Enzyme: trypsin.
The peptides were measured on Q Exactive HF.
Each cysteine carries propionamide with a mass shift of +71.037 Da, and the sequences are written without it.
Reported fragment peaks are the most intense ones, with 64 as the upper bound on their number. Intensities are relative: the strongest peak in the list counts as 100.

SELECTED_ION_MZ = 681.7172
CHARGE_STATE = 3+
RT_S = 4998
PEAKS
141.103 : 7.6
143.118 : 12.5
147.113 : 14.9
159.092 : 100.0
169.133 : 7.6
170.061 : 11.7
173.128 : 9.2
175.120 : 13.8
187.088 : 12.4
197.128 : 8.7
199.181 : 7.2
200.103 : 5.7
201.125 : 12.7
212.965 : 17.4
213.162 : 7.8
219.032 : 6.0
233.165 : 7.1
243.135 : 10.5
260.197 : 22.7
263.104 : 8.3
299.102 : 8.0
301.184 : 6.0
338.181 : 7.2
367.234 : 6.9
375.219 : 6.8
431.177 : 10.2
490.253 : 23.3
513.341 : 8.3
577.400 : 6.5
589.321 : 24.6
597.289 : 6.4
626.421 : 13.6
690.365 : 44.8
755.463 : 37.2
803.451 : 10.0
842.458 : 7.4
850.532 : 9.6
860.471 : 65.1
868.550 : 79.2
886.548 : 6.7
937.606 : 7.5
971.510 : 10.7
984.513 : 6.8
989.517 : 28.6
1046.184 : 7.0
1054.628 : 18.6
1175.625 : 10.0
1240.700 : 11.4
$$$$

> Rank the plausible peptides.
KGLTLIELWEGLTVDDIK (almost certain, 99%)

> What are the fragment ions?
141.103 b3-H2O(2+); 147.113 y1; 159.092 W immonium; 173.128 int(TV-CO); 201.125 int(TV); 243.135 int(IE); 260.197 y2; 375.219 y3; 431.177 int(TVDD); 490.253 y4; 513.341 b5; 589.321 y5; 626.421 b6; 690.365 y6; 755.463 b7; 803.451 y7; 842.458 y8-H2O; 850.532 b8-H2O; 860.471 y8; 868.550 b8; 971.510 y9-H2O; 989.517 y9; 1054.628 b9; 1240.700 b11

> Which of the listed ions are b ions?
b5, b6, b7, b8, b9 and b11.